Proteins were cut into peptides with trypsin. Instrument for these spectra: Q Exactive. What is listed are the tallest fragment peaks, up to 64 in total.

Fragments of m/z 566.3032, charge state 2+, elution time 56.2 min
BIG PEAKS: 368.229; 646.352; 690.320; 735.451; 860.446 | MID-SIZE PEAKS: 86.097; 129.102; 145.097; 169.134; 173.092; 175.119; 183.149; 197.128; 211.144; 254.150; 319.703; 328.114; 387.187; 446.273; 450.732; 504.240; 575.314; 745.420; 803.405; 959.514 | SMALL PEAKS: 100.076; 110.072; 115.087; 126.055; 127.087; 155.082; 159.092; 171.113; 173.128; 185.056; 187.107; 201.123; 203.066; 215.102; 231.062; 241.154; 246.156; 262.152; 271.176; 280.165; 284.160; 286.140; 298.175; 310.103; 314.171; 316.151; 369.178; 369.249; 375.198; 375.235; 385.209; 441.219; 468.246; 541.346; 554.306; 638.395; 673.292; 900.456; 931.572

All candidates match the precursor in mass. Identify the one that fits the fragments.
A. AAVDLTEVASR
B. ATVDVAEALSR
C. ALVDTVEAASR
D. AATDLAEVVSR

B fits best.

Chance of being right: 99%
Assignments:
860.446: y8
646.352: y6
745.420: y7
173.092: b2
959.514: y9
575.314: y5
254.150: b3-18
86.097: imm L/I
145.097: a2
387.187: b4
175.119: y1
446.273: y4
369.178: b4-18
155.082: b2-18
316.151: internal TVD
262.152: y2
468.246: b5-18
375.235: y3
314.171: internal VDV
385.209: internal VDVA
286.140: internal DVA
Probable co-eluting peptide: DDPLWEEAR, 2+, precursor 565.76. Ions: b2 231.062, y2 246.156, b3 328.114, y3 375.198, y4 504.240, y5 690.320, y6 803.405, y7 900.456